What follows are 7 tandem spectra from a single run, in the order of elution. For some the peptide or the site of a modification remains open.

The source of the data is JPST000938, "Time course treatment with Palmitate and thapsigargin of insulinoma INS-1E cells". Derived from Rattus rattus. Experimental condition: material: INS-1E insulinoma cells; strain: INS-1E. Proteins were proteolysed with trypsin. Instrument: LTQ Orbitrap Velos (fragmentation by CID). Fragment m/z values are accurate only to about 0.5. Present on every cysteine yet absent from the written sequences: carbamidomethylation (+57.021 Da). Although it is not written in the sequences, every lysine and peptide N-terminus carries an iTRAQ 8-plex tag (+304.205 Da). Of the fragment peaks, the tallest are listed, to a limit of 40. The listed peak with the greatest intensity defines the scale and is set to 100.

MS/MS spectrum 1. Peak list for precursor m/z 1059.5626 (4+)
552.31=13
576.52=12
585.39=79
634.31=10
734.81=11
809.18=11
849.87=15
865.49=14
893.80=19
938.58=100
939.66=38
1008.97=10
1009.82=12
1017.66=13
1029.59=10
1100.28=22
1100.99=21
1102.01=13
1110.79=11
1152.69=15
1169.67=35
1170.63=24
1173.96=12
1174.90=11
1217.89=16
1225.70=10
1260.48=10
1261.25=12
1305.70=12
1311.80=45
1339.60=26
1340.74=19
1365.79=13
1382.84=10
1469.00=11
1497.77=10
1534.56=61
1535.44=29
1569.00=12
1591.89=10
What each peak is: 552.31 (y2+ +TK); 938.58 (y6+); 1152.69 (y8+ +VN[Deamidated]); 1173.96 (y17++); 1534.56 (y24++); 1225.70 (b6+); 1017.66 (b14++); 1100.28 (b23+++); 734.81 (b8++ or y15+++); 939.66 (y6+ iso1)
Candidate sequences: {"TKSENGLEFTSSGSANTETTKVN[Deamidated]GSLETK": "tentative", "TKSEN[Deamidated]GLEFTSSGSANTETTKVNGSLETK": "speculative"}
The peaks do not settle the modification site.
From protein: Non-selective voltage-gated ion channel VDAC1 (Vdac1, Q9Z2L0); Location: 33-61

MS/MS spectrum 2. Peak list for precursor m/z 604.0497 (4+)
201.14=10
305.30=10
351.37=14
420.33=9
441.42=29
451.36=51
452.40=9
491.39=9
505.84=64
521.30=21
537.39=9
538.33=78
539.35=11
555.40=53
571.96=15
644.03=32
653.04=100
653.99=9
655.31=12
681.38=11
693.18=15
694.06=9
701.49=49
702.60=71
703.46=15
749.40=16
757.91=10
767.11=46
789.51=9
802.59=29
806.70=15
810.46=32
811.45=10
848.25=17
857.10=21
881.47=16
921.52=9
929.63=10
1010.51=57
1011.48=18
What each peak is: 451.36 (y1+ +K); 538.33 (y2+ +S); 701.49 (y3+ +Y); 351.37 (y3++); 653.04 (y8++); 702.60 (y9++ +V); 767.11 (y10++ +E); 521.30 (b2+ +SE); 681.38 (b3+ +C); 810.46 (b4+ +E); 881.47 (b5+ +A); 441.42 (b5++); 1010.51 (b6+ +E); 505.84 (b6++); 555.40 (b7++ +V); 693.18 (b9++ +GW[Dioxidation]); 806.70 (b11++ +NL); 857.10 (b12++ +T); 644.03 (y8-H2O++); 929.63 (b13-H2O++); 802.59 (y4+ or y11++); 452.40 (y1+ iso1); 539.35 (y2+ iso1); 811.45 (b4+ iso1)
Candidate sequences: {"SECEAEVGW[Dioxidation]NLTYSK": "good"}
Bonds covered: 11 of 14; From protein: StAR-related lipid transfer domain containing 10 (Stard10, Q5BJN1); Location: 110-124

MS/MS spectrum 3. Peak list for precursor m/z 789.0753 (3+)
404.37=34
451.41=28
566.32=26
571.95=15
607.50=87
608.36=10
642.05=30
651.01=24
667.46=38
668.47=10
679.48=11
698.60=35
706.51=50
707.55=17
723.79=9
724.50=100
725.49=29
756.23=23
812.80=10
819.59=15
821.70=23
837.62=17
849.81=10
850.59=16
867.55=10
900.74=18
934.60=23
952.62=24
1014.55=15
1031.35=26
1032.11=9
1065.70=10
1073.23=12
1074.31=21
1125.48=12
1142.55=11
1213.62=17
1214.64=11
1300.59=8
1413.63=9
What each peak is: 451.41 (y1+ +K); 566.32 (y2+ +D); 667.46 (y3+ +T); 724.50 (y4+ +G); 837.62 (y5+ +L); 952.62 (y6+ +D); 1065.70 (y7+ +L); 404.37 (b1+ +V); 679.48 (b3+ +GW[Dioxidation]); 867.55 (b5+ +ST); 1014.55 (b6+ +M[Oxidation]); 1142.55 (b7+ +Q); 571.95 (b7++); 1213.62 (b8+ +A); 607.50 (b8++); 1300.59 (b9+ +S); 651.01 (b9++); 1413.63 (b10+ +L); 821.70 (b12++ +DL); 900.74 (b14++ +GT); 706.51 (y4-H2O+); 819.59 (y5-H2O+); 934.60 (y6-H2O+); 642.05 (b9-H2O++); 698.60 (b10-H2O++); 756.23 (b11-H2O++); 668.47 (y3+ iso1); 725.49 (y4+ iso1); 1214.64 (b8+ iso1)
Candidate sequences: {"VGW[Dioxidation]STM[Oxidation]QASLDLGTDK": "good"}
Bonds covered: 13 of 15; From protein: ATP-dependent RNA helicase DDX1 (Ddx1, Q641Y8); Location: 147-162

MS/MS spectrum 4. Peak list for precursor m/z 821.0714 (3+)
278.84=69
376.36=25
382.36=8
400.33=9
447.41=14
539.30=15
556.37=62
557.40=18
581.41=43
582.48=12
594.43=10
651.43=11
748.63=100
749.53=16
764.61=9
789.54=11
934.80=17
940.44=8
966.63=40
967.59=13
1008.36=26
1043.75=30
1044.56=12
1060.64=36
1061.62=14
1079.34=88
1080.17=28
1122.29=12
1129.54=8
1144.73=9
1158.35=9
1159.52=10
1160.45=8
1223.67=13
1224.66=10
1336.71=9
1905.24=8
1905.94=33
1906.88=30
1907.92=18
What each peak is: 556.37 (y4+); 278.84 (y4++); 748.63 (y13++); 934.80 (y17++); 1008.36 (y18++ +F); 1043.75 (y19++ +A); 376.36 (b1+ +A); 447.41 (b2+ +A); 594.43 (b3+ +F); 651.43 (b4+ +G); 764.61 (b5+ +I); 966.63 (b7+ +SD); 1905.94 (b16+); 539.30 (y4-NH3+); 1129.54 (y10-NH3+); 557.40 (y4+ iso1); 967.59 (b7+ iso1); 1906.88 (b16+ iso1)
Candidate sequences: {"AAFGISDSYVDGSSFD[Dehydrated]PQRR": "speculative", "AAFGISDSYVD[Dehydrated]GSSFDPQRR": "speculative", "AAFGISDSYVDGSS[Dehydrated]FDPQRR": "speculative", "AAFGISDSYVDGS[Dehydrated]SFDPQRR": "speculative"}
The peaks do not settle the modification site.

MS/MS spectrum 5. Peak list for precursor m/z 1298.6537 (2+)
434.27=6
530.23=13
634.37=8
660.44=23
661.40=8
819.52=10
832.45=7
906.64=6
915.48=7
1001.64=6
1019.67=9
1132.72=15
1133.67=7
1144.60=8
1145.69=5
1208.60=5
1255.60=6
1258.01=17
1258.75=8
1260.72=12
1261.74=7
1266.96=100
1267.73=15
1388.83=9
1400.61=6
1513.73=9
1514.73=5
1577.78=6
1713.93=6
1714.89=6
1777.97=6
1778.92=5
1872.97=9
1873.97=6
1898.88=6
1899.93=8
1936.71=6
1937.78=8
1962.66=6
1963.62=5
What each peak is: 660.44 (y5+); 832.45 (y7+ +GD); 1208.60 (y10+ +TQM[Oxidation]); 1577.78 (y13+ +LQQ); 1777.97 (y15+ +SL); 434.27 (b1+ +E); 634.37 (b3+ +TV); 819.52 (b5+ +GQ); 906.64 (b6+ +S); 1019.67 (b7+ +L); 1132.72 (b8+ +L); 1260.72 (b9+ +Q); 1388.83 (b10+ +Q); 530.23 (y4-NH3+); 1001.64 (b7-H2O+); 661.40 (y5+ iso1); 1133.67 (b8+ iso1); 1261.74 (b9+ iso1); 1778.92 (y15+ iso1)
Candidate sequences: {"ETVGQSLLQQTQM[Oxidation]GDIW[Dioxidation]PGR": "good"}
Bonds covered: 10 of 19; From protein: Synaptotagmin-like protein 4 (Sytl4, Q8VHQ7); Location: 150-169

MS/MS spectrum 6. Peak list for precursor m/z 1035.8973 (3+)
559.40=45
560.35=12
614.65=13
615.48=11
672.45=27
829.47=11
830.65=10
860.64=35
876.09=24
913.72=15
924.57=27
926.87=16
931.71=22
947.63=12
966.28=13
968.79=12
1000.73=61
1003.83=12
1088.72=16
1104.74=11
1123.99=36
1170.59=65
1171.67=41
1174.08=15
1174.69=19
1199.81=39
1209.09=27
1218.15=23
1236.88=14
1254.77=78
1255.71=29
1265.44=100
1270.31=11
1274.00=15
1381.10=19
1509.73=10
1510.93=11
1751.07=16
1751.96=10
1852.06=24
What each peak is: 559.40 (y5+); 672.45 (y6+ +L); 860.64 (y8+ +TS); 931.71 (y9+ +A); 1254.77 (y12+ +PLL); 968.79 (y18++); 924.57 (b5+); 1170.59 (b7+ +VF); 1509.73 (b10+ +PLE); 1751.07 (b12+ +QL); 876.09 (b12++); 1852.06 (b13+ +T); 926.87 (b13++); 1123.99 (b17++); 1174.08 (b18++ +T); 913.72 (y9-H2O+); 1236.88 (y12-H2O+); 966.28 (b14-H2O++); 1265.44 (b20-H2O++); 560.35 (y5+ iso1); 1171.67 (b7+ iso1); 1255.71 (y12+ iso1); 1510.93 (b10+ iso1); 1751.96 (b12+ iso1)
Candidate sequences: {"W[Dioxidation]DSAQVFPLEQLTPLLATSLPLSSR": "speculative"}

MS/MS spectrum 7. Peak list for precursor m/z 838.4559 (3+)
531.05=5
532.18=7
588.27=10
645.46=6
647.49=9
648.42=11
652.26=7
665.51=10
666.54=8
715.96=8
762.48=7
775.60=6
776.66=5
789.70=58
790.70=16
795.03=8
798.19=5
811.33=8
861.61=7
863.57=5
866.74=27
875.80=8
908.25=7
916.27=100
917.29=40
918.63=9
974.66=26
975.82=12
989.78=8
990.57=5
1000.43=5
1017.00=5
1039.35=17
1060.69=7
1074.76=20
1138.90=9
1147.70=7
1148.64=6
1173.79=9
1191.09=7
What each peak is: 762.48 (y6+); 875.80 (y7+ +L); 989.78 (y9+ +GG); 1060.69 (y10+ +A); 531.05 (y10++)
Candidate sequences: {"SAHAHVLKAGGLAEEEER isolated at M+1": "speculative"}